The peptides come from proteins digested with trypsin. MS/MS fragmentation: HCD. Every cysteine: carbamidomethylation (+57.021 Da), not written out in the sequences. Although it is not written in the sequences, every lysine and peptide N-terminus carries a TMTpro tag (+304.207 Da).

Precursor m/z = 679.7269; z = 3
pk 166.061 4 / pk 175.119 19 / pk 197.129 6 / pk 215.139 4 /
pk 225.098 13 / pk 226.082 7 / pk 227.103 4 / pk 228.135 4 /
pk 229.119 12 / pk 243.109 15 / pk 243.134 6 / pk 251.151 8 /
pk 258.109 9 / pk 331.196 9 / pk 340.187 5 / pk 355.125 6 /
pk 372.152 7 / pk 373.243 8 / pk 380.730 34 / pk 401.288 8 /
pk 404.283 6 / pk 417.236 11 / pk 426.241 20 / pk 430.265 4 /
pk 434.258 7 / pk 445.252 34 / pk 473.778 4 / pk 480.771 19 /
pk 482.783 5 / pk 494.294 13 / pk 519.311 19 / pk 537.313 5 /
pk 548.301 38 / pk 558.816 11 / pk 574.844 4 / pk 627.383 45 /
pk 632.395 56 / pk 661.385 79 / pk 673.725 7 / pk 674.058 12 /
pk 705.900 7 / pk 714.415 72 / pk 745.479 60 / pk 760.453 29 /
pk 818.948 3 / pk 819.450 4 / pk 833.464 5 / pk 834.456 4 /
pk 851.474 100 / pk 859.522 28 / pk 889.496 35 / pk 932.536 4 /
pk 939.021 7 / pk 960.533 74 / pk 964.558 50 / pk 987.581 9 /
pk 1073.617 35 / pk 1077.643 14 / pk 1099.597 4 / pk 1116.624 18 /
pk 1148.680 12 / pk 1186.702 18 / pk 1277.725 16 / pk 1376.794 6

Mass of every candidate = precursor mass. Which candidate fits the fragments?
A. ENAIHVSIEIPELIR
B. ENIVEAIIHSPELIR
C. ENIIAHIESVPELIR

ENIVEAIIHSPELIR, labeled B. Matching b and y ions: 7 for A, 23 for B and 9 for C.

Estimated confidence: 99%
Fragment annotation: 851.474 = y7, 661.385 = b3, 960.533 = b6, 714.415 = y6, 964.558 = y8, 627.383 = y5, 548.301 = b2, 1073.617 = b7, 889.496 = b5, 760.453 = b4, 426.241 = y7++, 175.119 = y1, 1186.702 = b8, 1277.725 = y11, 1077.643 = y9, 225.098 = internal HS, 674.058 = p-NH3+++, 229.119 = internal VE, 1148.680 = y10, 417.236 = y7-H2O++, 251.151 = internal IH, 401.288 = y3, 705.900 = b10++, 434.258 = b1, 673.725 = p-H2O+++, 243.134 = internal EL, 1376.794 = y12, 482.783 = y8++, 833.464 = y7-H2O, 340.187 = internal PEL, 228.135 = internal NI, 473.778 = y8-H2O++, 215.139 = internal EL-CO, 227.103 = internal PE, 574.844 = y10++, 819.450 = b12++ M+1, 932.536 = a6, 818.948 = b12++